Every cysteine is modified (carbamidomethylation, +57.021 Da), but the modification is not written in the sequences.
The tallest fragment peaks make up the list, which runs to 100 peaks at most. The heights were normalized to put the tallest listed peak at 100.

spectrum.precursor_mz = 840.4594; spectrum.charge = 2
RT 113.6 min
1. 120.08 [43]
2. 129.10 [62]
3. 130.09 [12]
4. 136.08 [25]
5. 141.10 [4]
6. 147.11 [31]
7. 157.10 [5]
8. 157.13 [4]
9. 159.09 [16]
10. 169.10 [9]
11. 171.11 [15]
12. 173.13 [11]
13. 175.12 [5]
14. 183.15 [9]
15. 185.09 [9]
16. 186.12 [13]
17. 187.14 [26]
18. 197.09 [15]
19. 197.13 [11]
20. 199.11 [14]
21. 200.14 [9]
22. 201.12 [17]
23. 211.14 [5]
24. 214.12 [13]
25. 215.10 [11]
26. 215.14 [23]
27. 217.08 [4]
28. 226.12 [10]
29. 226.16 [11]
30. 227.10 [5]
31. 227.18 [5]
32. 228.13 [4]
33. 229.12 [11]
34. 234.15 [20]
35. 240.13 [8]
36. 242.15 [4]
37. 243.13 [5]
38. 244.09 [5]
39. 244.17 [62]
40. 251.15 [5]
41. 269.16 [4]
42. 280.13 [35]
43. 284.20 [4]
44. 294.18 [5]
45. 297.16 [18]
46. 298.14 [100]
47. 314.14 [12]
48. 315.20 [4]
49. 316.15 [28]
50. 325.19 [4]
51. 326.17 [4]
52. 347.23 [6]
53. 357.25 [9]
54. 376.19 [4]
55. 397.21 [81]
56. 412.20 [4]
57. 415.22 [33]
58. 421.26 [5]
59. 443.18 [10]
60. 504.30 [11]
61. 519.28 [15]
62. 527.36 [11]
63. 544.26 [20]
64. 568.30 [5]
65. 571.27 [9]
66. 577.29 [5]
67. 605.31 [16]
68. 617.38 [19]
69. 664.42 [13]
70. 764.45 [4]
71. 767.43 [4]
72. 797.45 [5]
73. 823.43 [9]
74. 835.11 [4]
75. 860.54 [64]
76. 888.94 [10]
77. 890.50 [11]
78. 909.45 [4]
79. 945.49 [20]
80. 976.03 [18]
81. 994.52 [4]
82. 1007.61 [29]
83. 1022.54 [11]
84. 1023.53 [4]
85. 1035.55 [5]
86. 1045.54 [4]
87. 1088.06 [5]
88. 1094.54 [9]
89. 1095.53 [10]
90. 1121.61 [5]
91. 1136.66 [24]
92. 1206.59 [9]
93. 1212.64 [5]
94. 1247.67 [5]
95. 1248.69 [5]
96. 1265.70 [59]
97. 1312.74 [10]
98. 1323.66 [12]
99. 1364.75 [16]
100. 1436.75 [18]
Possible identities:
1. [Acetyl]-ATTVEEFPVHGLLPK	99%
Intensity explained: 61%
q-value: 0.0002
Protein match: Tripeptidyl-peptidase 2 (NEMVEDRAFT_v1g176183, A7T1C0)
Organism: Nematostella vectensis
Measured neutral mass: 1678.904 Da
Fragment assignments: F immonium (120.08); y1-H2O (129.10); y1-NH3 (130.09); y1 (147.11); GL internal (171.11); TV-CO internal (173.13); LP-CO internal (183.15); b2-H2O (197.09); PV internal (197.13); TV internal (201.12); LP internal (211.14); b2 (215.10); y2-H2O (226.16); LL internal (227.18); VE internal (229.12); y2 (244.17); GLL internal (284.20); b3-H2O (298.14); b3 (316.15); y3 (357.25); b4-H2O (397.21); b4 (415.22); HGLL internal (421.26); PVHGL internal (504.30); y5 (527.36); b5 (544.26); b10++ (577.29); PVHGLL internal (617.38); y6 (664.42); y8 (860.54); y9 (1007.61); y10 (1136.66); y11-H2O (1247.67); y11 (1265.70); b12 (1323.66); y12 (1364.75); b13 (1436.75)

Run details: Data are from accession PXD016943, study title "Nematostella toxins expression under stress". Biological source: Nematostella vectensis. Experimental condition: material: whole polyps (3 females pooled); strain: North Carolina population; treatment: control (20 °C, normal conditions). Digestion enzyme: trypsin. The measurements used Q Exactive as the mass spectrometer and HCD for fragmentation.